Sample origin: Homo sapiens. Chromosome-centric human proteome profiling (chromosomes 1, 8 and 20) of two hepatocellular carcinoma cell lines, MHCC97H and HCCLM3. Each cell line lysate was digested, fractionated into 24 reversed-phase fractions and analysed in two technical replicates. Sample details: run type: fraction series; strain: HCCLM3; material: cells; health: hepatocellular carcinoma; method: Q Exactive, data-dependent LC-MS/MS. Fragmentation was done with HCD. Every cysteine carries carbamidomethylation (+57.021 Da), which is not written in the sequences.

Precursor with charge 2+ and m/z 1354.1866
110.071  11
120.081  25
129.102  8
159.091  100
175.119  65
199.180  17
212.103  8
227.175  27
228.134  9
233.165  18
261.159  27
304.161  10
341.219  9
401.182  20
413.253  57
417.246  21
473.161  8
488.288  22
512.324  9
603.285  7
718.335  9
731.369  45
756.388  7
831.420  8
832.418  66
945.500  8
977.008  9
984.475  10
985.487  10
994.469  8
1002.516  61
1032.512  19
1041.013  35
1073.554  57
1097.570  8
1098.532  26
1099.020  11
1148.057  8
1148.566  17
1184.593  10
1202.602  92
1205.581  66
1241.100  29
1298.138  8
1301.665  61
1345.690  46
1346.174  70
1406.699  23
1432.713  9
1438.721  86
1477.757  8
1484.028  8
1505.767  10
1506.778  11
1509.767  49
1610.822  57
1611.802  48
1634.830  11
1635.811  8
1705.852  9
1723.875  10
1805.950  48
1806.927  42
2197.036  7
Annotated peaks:
| m/z | ion |
|---|---|
| 175.119 | y1 +R |
| 304.161 | y2 +E |
| 417.246 | y3 +L |
| 731.369 | y6 +GQE |
| 832.418 | y7 +T |
| 945.500 | y8 +I |
| 1002.516 | y9 +G |
| 1073.554 | y10 +A |
| 1202.602 | y11 +E |
| 1301.665 | y12 +V |
| 1438.721 | y13 +H |
| 1509.767 | y14 +A |
| 1610.822 | y15 +T |
| 1723.875 | y16 +L |
| 1041.013 | y19(2+) +ENN |
| 1098.532 | y20(2+) +D |
| 1148.057 | y21(2+) +V |
| 1241.100 | y22(2+) +W |
| 227.175 | b2 +IL |
| 413.253 | b3 +W |
| 512.324 | b4 +V |
| 756.388 | b6 +DE |
| 984.475 | b8 +NN |
| 1097.570 | b9 +L |
| 1406.699 | b12 +TAH |
| 1505.767 | b13 +V |
| 1634.830 | b14 +E |
| 1705.852 | b15 +A |
| 985.487 | y9-17 |
| 1184.593 | y11-18 |
| 1032.512 | y19-17(2+) |
| 199.180 | a2 |
| 1345.690 | prec-17(2+) |
| 228.134 | int(NL) |
| 401.182 | int(WVD) |
| 473.161 | int(DENN) |
| 110.071 | imm H |
| 159.091 | imm W |
| 1148.566 | y21(2+)+i |
| 1506.778 | b13+i |
Top hit: ILWVDENNLTAHVEAGITGQELER - 99%
PTMs: none
Molecular formula: C118H187N33O40
Calculated monoisotopic mass: 2706.3613 Da
Precursor error: -1.0 ppm
Bonds covered: 19 of 23
Source protein: Alkyldihydroxyacetonephosphate synthase, peroxisomal (AGPS, O00116)
Position in protein: 266-289
Protein's organism: Homo sapiens
Precursor neutral mass: 2706.359 Da
Residues the ladder does not order: G19-E21